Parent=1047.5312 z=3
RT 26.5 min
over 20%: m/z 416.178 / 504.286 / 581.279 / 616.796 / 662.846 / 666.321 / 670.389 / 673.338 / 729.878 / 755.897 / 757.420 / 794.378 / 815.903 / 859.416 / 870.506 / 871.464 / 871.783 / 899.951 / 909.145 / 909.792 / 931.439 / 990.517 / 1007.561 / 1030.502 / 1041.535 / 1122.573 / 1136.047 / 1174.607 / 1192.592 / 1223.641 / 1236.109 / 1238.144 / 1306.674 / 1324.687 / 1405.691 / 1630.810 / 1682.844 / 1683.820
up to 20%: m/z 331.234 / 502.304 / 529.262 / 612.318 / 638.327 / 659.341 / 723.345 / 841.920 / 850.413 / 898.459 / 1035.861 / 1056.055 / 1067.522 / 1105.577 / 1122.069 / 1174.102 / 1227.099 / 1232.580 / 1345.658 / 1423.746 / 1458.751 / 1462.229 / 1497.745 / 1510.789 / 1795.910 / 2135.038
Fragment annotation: 331.234 -> y3; 416.178 -> b4; 502.304 -> y5; 504.286 -> y10++; 529.262 -> b5; 581.279 -> b11++; 612.318 -> y12++; 616.796 -> b12++; 638.327 -> a6; 662.846 -> y13++; 666.321 -> b6; 670.389 -> y7; 673.338 -> b13++; 723.345 -> b7; 729.878 -> b14++; 755.897 -> y15++; 757.420 -> y8; 794.378 -> b8; 815.903 -> b16++; 841.920 -> y17++; 850.413 -> b17-H2O++; 859.416 -> b17++; 870.506 -> y9; 898.459 -> y18++; 899.951 -> b18-H2O++; 931.439 -> b9; 990.517 -> y20++; 1007.561 -> y10; 1030.502 -> b10; 1041.535 -> parent-H2O+++; 1056.055 -> y21++; 1067.522 -> b21++; 1105.577 -> y22++; 1136.047 -> b22++; 1174.102 -> y23++; 1174.607 -> y23++ isotope; 1192.592 -> b23++; 1223.641 -> y12; 1227.099 -> b24-H2O++; 1232.580 -> b12; 1236.109 -> b24++; 1238.144 -> y25++; 1306.674 -> y26++; 1324.687 -> y13; 1345.658 -> b13; 1405.691 -> b28++; 1423.746 -> y14; 1458.751 -> b14; 1462.229 -> b29++; 1497.745 -> b30++; 1510.789 -> y15; 1630.810 -> b16; 1682.844 -> y17; 1795.910 -> y18
Match: ATQDIHGAHVMALLGDSVTTDHISPAGNIAK
Probability: 0.99
Mods: none
Matched intensity: 87%
Cleavages seen: 23 of 30
Protein match: Aconitate hydratase (acnA, Q1DCK3)
Species: Myxococcus xanthus
Measured neutral mass: 3139.572 Da
Residues whose order the peaks leave open: A1-D4, G15-D16, T20-D21, P25-A26, G27-N28

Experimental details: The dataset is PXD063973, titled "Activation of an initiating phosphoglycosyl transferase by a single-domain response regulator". The material is from Myxococcus xanthus DK 1622. Cells grown exponentially in 1% CTT broth; whole-cell SLS lysis, trypsin digest and DIA, or biotin labelling, streptavidin pull-down and on-bead digest with DDA; nanoLC C18, Orbitrap Exploris 480, HCD. The sample was digested using trypsin. The peptide ions were fragmented by HCD; the mass spectrometer was Orbitrap Exploris 480.